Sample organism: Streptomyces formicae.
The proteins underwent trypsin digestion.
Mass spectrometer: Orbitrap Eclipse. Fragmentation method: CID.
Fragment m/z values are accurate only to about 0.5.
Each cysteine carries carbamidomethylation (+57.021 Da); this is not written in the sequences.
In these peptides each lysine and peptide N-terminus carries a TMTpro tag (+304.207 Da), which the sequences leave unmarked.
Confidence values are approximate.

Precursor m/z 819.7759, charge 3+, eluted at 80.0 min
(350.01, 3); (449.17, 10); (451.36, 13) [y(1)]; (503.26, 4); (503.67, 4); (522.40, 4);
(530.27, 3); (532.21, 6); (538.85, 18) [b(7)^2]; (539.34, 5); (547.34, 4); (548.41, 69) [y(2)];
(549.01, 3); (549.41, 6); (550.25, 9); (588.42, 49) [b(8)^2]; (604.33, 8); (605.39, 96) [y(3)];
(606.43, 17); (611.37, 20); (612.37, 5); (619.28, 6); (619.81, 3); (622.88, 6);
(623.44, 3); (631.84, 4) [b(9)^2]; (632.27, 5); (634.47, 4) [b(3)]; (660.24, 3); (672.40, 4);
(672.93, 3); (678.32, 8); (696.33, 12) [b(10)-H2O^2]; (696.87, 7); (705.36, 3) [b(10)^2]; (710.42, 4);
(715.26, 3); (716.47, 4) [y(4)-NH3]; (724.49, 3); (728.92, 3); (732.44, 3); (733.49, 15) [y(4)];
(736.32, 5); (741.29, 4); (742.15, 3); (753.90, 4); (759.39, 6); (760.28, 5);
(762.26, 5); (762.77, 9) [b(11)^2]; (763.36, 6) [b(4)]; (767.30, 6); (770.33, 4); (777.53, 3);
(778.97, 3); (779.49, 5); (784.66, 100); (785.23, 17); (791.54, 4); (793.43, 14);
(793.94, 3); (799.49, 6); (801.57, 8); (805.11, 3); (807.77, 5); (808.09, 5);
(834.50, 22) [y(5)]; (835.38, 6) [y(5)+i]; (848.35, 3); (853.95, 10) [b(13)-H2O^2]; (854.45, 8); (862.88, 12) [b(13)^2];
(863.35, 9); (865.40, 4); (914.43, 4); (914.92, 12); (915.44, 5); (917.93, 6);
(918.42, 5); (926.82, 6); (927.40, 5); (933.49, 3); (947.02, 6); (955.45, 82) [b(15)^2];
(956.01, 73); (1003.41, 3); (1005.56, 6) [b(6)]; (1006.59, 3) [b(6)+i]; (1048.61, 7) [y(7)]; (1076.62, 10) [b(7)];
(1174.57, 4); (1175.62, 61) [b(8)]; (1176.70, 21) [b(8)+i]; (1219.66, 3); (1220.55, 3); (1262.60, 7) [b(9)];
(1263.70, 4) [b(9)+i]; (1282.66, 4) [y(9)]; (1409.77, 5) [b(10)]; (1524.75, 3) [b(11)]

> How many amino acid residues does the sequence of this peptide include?
17 residues long.

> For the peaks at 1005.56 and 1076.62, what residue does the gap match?
For a gap of 71.06, the match is alanine (A), with residue mass 71.04.

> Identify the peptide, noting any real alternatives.
SLEENQAVSFDVTQGPK
Est. probability: 99%
Close rivals: none in contention

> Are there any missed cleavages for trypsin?
None.

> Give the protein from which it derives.
Cold shock protein CspD (KY5_4638c, A0A291QDS1), residues 41 to 57.